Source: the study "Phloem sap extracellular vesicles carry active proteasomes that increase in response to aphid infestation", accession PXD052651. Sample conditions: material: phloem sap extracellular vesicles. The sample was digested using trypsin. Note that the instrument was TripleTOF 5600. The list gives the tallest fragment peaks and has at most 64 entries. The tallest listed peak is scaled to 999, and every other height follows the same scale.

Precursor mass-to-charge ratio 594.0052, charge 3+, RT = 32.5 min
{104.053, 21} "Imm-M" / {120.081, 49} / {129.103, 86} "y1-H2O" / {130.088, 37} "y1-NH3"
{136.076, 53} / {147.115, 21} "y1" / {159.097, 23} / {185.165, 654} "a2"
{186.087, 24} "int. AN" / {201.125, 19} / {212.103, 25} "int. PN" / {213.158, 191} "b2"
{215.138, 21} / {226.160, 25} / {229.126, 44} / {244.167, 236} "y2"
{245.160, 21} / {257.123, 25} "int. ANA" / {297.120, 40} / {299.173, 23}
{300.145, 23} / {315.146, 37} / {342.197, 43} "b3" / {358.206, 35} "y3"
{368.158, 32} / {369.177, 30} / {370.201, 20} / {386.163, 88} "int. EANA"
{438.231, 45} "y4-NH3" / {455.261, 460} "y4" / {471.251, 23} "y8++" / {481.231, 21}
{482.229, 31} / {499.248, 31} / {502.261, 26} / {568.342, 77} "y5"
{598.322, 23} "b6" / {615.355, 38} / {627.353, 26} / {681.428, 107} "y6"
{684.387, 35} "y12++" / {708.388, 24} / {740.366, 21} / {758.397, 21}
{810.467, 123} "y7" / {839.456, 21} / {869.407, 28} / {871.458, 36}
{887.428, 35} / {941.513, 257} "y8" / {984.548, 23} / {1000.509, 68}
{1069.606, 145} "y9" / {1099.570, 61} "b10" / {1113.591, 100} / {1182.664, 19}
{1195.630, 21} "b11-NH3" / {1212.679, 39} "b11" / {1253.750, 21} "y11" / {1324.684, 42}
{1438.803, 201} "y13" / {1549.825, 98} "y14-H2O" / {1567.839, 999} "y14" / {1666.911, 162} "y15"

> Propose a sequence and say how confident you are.
  LVEANALKMEIIPNPK, probability 99%

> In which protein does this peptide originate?
UTP--glucose-1-phosphate uridylyltransferase (E5676_scaffold451G001650, A0A5D3BPF1), residues 314 to 329.

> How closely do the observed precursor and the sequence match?
Calculated m/z: 594.0061; error: -1.5 ppm.

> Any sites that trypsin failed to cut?
1 skipped, after K8.